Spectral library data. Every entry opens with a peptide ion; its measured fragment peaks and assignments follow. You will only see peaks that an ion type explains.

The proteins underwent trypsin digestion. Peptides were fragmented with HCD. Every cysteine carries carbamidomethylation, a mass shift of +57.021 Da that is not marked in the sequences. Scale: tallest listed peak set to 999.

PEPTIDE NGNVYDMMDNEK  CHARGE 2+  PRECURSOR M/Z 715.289
* m/z: 172.07 | intensity: 943 | id: b2
* m/z: 269.09 | intensity: 383 | id: b3-NH3
* m/z: 286.11 | intensity: 619 | id: b3
* m/z: 390.20 | intensity: 352 | id: y3
* m/z: 505.23 | intensity: 374 | id: y4
* m/z: 636.27 | intensity: 376 | id: y5
* m/z: 767.30 | intensity: 373 | id: y6
* m/z: 882.33 | intensity: 598 | id: y7
* m/z: 1045.39 | intensity: 999 | id: y8
How sure: secure, 99%

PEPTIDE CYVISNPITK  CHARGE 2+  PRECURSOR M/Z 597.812
* m/z: 129.10 | intensity: 178 | id: y1-H2O
* m/z: 130.09 | intensity: 87 | id: y1-NH3
* m/z: 133.04 | intensity: 195 | id: a1
* m/z: 136.08 | intensity: 638 | id: immonium Y
* m/z: 147.11 | intensity: 134 | id: y1
* m/z: 248.16 | intensity: 132 | id: y2
* m/z: 296.11 | intensity: 999 | id: a2
* m/z: 324.10 | intensity: 309 | id: b2
* m/z: 423.17 | intensity: 249 | id: b3
* m/z: 458.30 | intensity: 288 | id: y4
* m/z: 659.37 | intensity: 220 | id: y6
* m/z: 772.46 | intensity: 335 | id: y7
* m/z: 871.52 | intensity: 416 | id: y8
How sure: secure, 99%